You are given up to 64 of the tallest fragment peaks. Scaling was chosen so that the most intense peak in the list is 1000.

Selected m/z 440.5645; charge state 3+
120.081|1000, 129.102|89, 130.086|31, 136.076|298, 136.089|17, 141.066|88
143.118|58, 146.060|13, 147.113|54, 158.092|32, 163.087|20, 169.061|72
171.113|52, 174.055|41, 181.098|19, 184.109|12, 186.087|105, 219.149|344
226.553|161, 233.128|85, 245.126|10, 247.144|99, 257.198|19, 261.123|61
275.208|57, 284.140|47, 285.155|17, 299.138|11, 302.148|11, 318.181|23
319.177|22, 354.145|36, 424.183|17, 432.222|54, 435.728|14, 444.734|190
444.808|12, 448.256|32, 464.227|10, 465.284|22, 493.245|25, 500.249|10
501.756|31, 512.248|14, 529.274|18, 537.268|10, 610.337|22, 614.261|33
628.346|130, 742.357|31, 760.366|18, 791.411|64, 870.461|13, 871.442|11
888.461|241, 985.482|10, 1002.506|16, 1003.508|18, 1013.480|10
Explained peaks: y1 = 147.113, y2 = 275.208, y3 = 465.284, y4 = 628.346, y5 = 791.411, y6 = 888.461, y6^2 = 444.734, y7 = 1002.506, y7^2 = 501.756, y8^2 = 537.268, b2 = 247.144, b3 = 318.181, b4 = 432.222, b5 = 529.274, y1-H2O = 129.102, y1-NH3 = 130.086, y2-H2O = 257.198, y3-NH3 = 448.256, y4-H2O = 610.337, y6-NH3 = 871.442, y7-NH3 = 985.482, y7-NH3^2 = 493.245, b5-NH3 = 512.248, a2 = 219.149, VA-CO internal = 143.118, AN-CO internal = 158.092, VA internal = 171.113, AN internal = 186.087, PY-CO internal = 233.128, PY internal = 261.123, VAN internal = 285.155, W[Trp->Kynurenin]K internal = 319.177, YW[Trp->Kynurenin] internal = 354.145, PYYW[Trp->Kynurenin] internal = 614.261, PYYW[Trp->Kynurenin]K internal = 742.357, Imm-F = 120.081, Imm-Y = 136.076, y7+i = 1003.508
First choice: FVANPYYW[Trp->Kynurenin]KK
Confidence: very likely, 90%
Molecular formula: C66H90N14O15 | Precursor error: +0.5 ppm | Cleavages seen: 8 of 9 | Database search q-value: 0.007

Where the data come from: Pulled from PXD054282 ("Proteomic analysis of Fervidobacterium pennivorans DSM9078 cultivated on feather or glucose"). The analysed material came from Fervidobacterium pennivorans DSM 9078. Sample details: strain: DSM 9078; genome: CP003260. Peptides were produced with trypsin as the protease. Recorded on Orbitrap Exploris 480.